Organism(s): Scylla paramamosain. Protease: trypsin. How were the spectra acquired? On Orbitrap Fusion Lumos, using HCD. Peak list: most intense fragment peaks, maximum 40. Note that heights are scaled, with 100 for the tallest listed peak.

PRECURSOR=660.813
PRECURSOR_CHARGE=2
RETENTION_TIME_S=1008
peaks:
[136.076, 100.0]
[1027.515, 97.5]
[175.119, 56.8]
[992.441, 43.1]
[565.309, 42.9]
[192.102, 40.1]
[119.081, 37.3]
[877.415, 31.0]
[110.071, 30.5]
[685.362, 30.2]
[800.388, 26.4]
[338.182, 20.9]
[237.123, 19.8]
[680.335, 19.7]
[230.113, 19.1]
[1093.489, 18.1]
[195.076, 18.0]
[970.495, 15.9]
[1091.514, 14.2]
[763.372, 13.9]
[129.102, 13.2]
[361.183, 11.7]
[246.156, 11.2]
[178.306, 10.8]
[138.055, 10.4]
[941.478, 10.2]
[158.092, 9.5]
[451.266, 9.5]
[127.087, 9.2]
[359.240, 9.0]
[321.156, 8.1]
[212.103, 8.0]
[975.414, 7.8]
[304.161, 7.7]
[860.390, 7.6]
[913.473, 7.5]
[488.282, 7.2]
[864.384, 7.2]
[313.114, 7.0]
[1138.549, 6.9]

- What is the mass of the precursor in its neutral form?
  Evaluating 2 × (m/z − 1.00728) gives 1319.611 Da.

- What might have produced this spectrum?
  TQGGLDNM[Oxidation]EIAR
Posterior probability: 0.99

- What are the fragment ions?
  {"y1-NH3": 158.092, "y1": 175.119, "b2-H2O": 212.103, "b2": 230.113, "y2": 246.156, "y3": 359.240, "y4": 488.282, "y6-CH4SO": 685.362, "y7-CH4SO": 800.388, "y7": 864.384, "y8-CH4SO": 913.473, "y9-CH4SO": 970.495, "y10-CH4SO": 1027.515, "y10": 1091.514}

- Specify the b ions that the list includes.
  b2.

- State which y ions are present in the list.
  y1, y2, y3, y4, y7 and y10.

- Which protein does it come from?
  ER membrane protein complex subunit 2 (O3P69_009507, A0AAW0SUT8), residues 197 to 208.